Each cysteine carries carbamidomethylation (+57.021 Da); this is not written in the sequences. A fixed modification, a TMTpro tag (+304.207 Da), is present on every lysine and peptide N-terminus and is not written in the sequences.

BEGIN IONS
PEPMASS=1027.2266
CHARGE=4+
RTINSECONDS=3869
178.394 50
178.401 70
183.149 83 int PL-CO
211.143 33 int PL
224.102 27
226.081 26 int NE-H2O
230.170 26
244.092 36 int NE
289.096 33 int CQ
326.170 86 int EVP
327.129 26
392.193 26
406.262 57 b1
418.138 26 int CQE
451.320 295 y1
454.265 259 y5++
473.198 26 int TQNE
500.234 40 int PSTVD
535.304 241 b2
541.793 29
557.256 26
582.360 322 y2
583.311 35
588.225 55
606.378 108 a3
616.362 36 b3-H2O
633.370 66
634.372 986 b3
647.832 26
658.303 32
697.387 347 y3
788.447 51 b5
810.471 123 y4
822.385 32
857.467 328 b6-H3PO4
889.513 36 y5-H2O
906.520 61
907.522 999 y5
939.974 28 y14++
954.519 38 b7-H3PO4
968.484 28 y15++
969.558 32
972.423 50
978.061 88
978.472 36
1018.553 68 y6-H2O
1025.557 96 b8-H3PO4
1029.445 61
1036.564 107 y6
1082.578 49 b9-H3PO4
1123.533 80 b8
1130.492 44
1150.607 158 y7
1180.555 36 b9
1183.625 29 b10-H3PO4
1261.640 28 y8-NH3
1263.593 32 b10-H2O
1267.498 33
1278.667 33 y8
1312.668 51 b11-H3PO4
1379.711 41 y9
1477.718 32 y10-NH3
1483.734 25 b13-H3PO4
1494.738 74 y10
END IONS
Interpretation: TEVPGS(ph)PAGTEGNCQEATGPSTVDTQNEPLDMK - 0.99
Calculated mass: 4104.8790 Da | Precursor error: -0.4 ppm | Matched intensity: 86% | Bonds covered: 18 of 32 | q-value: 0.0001 | Protein: Leucine-rich repeat flightless-interacting protein 1 (LRRFIP1, Q32MZ4) | Taxon: Homo sapiens | Observed mass: 4104.877 Da

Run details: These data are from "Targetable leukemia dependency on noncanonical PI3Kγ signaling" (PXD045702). Organism of origin: Homo sapiens. Urea lysis, reduction/alkylation, LysC/trypsin digestion, TMTpro-18plex labelling, Fe-NTA phosphopeptide enrichment (mini-phos), StageTip desalting; nanoLC on Accucore C18 column, Orbitrap Fusion Lumos with FAIMSpro, high-resolution MS2. Sample details: extract: phosphopeptide enrichment (Fe-NTA). Digestion was done with trypsin. MS2 spectra: HCD, acquired on Orbitrap Fusion Lumos.